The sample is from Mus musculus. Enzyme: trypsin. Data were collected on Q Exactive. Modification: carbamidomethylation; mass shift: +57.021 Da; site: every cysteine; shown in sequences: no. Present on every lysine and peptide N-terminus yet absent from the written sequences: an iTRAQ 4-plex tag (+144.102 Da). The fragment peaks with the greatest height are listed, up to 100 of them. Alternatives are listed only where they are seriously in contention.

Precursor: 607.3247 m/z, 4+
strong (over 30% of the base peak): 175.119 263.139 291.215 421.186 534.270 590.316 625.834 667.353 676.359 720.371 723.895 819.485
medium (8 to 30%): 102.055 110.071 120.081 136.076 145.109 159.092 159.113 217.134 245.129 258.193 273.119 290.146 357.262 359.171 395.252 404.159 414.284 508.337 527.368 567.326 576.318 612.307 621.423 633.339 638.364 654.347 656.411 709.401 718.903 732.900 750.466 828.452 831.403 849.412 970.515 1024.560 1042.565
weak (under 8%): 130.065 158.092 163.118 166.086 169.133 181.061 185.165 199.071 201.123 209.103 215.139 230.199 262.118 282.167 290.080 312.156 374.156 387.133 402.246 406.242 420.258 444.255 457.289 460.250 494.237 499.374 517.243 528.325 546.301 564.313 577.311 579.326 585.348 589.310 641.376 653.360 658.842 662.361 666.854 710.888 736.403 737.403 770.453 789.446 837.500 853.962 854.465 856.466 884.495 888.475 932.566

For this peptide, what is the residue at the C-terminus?
Residue: arginine (R).

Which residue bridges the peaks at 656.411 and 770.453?
For a gap of 114.042, the match is asparagine (N), with residue mass 114.043.

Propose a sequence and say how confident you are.
LVGLENNSAHATLIESVLMDR
Confidence: very high
Other possibilities: none

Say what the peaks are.
imm. E 102.055
imm. H 110.071
intact tag 145.109
y1-NH3 158.092
y1 175.119
internal AH 209.103
internal TL 215.139
a1 230.199
b1 258.193
y2-NH3 273.119
y2 290.146
b2 357.262
y3-NH3 404.159
b3 414.284
y3 421.186
a4 499.374
y4-NH3 517.243
b4 527.368
y4 534.270
b10(2+) 590.316
b11(2+) 625.834
y5 633.339
b5 656.411
b12-H2O(2+) 667.353
b12(2+) 676.359
y6 720.371
b13-H2O(2+) 723.895
b13(2+) 732.900
b6 770.453
b14(2+) 789.446
y7-H2O 831.403
y7 849.412
b15(2+) 853.962
b15(2+) iso1 854.465
b7 884.495
b16-H2O(2+) 888.475
b9-H2O 1024.560
b9 1042.565

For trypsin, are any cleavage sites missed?
Missed sites: 0.

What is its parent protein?
Calicin (Ccin, Q8CDE2), residues 240 to 260.

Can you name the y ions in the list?
y1, y2, y3, y4, y5, y6 and y7.

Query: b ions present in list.
b1, b2, b3, b4, b5, b6, b7, b9, b10, b11, b12, b13, b14 and b15.